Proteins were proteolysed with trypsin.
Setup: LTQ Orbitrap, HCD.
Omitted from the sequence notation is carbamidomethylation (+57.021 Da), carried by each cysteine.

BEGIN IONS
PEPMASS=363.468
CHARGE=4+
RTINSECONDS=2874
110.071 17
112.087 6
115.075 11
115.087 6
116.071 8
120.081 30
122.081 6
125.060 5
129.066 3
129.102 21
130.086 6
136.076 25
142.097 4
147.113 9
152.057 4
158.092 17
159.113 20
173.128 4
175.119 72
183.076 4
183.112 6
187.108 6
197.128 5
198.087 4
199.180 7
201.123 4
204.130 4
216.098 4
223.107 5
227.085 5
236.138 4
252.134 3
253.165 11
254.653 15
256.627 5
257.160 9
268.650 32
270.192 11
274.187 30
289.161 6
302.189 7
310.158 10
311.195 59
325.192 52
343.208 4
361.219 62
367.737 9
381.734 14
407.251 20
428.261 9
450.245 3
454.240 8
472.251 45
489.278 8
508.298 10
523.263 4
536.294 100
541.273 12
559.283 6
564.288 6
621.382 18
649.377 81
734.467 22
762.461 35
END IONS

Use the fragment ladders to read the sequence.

The precursor sits at m/z 363.468 with charge 4+, so the neutral mass is 1449.843 Da.

Reading the y ions from the C-terminus, with water plus a proton (19.018) as the start:
y1 175.119: +156.101 = R
y2 274.187: +99.068 = V
y3 361.219: +87.032 = S
y4 489.278: +128.059 = Q
Subtract the last y ion from the whole peptide (MH+): 961.57 = a stretch that the mass alone does not identify

b series, read from the N-terminus, beginning at a proton (1.007):
b2 270.192: +269.185 = maybe L/I + R; order not shown
b3 407.251: +137.059 = H
b4 536.294: +129.043 = E
b5 649.377: +113.083 = L/I
b6 762.461: +113.084 = L/I

Across the two ladders, b 762.461 to the complement of y 489.278: 200.12 = maybe L/I + S, or T + V; order not shown

Sequence with mass gaps: (269.185 Da)HELL(200.12 Da)QSVR. L stands for leucine or isoleucine, which have the same mass.

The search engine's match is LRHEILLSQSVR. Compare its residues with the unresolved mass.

- LR: calculated 269.185, observed 269.185
- LS: calculated 200.116, observed 200.12
Its calculated mass is 1449.842 Da, and the precursor gives 1449.843.

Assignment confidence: 99%
Interpreted peaks: 110.071 = immonium H, 112.087 = immonium R-NH3, 158.092 = y1-NH3, 159.113 = internal-SV-CO, 173.128 = internal-LS-CO, 175.119 = y1, 183.112 = internal-LS-H2O, 187.108 = internal-SV, 198.087 = internal-SQ-H2O, 201.123 = internal-LS, 204.130 = b3^2+, 216.098 = internal-SQ, 236.138 = y4-H2O^2+, 253.165 = b2-NH3, 257.160 = y2-NH3, 268.650 = b4^2+, 270.192 = b2, 274.187 = y2, 325.192 = b5^2+, 343.208 = y3-H2O, 361.219 = y3, 381.734 = b6^2+, 407.251 = b3, 472.251 = y4-NH3, 489.278 = y4, 508.298 = a4, 536.294 = b4, 559.283 = y5-NH3, 621.382 = a5, 649.377 = b5, 734.467 = a6, 762.461 = b6